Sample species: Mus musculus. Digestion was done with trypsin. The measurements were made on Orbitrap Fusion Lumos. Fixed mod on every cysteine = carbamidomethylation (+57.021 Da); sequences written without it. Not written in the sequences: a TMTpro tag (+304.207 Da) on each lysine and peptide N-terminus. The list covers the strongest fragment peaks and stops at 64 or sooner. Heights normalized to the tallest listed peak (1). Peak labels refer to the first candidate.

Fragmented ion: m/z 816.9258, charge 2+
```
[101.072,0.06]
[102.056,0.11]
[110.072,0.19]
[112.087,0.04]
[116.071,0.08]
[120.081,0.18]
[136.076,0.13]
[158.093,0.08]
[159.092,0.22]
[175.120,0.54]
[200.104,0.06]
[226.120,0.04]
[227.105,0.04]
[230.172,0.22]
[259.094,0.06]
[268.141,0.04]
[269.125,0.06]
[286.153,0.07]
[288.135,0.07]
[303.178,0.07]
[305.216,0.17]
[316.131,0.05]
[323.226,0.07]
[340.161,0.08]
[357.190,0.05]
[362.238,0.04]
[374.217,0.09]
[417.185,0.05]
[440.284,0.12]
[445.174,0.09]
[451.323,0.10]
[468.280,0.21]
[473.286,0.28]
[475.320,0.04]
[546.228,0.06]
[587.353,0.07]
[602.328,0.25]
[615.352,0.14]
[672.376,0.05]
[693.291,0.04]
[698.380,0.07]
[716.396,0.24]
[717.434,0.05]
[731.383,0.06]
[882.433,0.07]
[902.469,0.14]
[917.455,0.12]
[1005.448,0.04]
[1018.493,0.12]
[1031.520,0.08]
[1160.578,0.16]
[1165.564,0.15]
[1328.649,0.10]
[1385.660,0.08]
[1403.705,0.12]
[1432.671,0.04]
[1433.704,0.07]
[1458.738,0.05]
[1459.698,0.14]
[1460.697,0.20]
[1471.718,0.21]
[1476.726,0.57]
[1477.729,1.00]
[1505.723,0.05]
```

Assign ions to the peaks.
[(101.07, "immonium Q"), (102.06, "immonium E"), (112.09, "immonium R-NH3"), (120.08, "immonium F"), (136.08, "immonium Y"), (158.09, "y1-NH3"), (159.09, "immonium W"), (175.12, "y1"), (200.10, "internal-AQ"), (259.09, "internal-EE"), (286.15, "y2-NH3"), (288.14, "internal-TW"), (303.18, "y2"), (305.22, "tag ion"), (316.13, "internal-WE"), (357.19, "y3-NH3"), (374.22, "y3"), (440.28, "a1"), (445.17, "internal-WEE"), (468.28, "b1"), (473.29, "y4"), (587.35, "a2"), (602.33, "y5"), (615.35, "b2"), (698.38, "b3-H2O"), (716.40, "b3"), (902.47, "b4"), (917.46, "y7"), (1018.49, "y8"), (1031.52, "b5"), (1160.58, "b6"), (1165.56, "y9"), (1458.74, "b9")]

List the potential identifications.
YFTWEEVAQR (confidence 0.99)

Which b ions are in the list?
b1, b2, b3, b4, b5, b6 and b9.

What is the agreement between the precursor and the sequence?
Calculated m/z 816.9207 implies an error of +6.2 ppm.